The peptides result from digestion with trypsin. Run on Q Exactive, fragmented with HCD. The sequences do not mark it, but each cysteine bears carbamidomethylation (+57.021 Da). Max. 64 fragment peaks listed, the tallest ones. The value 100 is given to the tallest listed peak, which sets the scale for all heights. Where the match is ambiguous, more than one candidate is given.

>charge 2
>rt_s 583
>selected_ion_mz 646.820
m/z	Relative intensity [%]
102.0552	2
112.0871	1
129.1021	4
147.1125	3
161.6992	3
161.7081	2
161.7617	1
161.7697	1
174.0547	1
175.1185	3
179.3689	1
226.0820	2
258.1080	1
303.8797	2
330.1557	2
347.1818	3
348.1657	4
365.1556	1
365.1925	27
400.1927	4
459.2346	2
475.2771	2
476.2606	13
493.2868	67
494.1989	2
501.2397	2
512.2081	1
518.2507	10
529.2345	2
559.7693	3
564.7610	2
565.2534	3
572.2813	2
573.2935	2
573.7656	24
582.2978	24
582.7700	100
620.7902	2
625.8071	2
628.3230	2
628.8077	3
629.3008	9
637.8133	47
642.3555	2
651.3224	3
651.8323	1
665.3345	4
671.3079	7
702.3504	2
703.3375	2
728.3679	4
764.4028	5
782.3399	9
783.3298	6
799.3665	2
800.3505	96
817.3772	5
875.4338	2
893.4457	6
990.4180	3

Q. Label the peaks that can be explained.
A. y1 +K (147.1125), y3 +W(kyn)R (493.2868), y5 +GD (665.3345), y6 +V (764.4028), y7 +E (893.4457), y9^2 +NR (582.2978), b3 +ENR (400.1927), b4 +E (529.2345), b7 +VGD (800.3505), b8 +W(kyn) (990.4180), b9^2 +R (573.7656), y1-18 (129.1021), y3-18 (475.2771), y3-17 (476.2606), y7-18 (875.4338), y9-18^2 (573.2935), b2-18 (226.0820), b4-17 (512.2081), b7-18 (782.3399), b7-17 (783.3298), b9-18^2 (564.7610), b9-17^2 (565.2534), a1 (102.0552), a4 (501.2397), prec-18^2 (637.8133), internal W(kyn)R (347.1818), immonium R-17 (112.0871)

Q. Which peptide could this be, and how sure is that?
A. ENREVGDW(kyn)RK
Confidence: strong

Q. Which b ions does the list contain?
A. b3, b4, b7, b8 and b9.

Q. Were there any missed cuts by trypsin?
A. Count: 2. Location: after R3 and R9.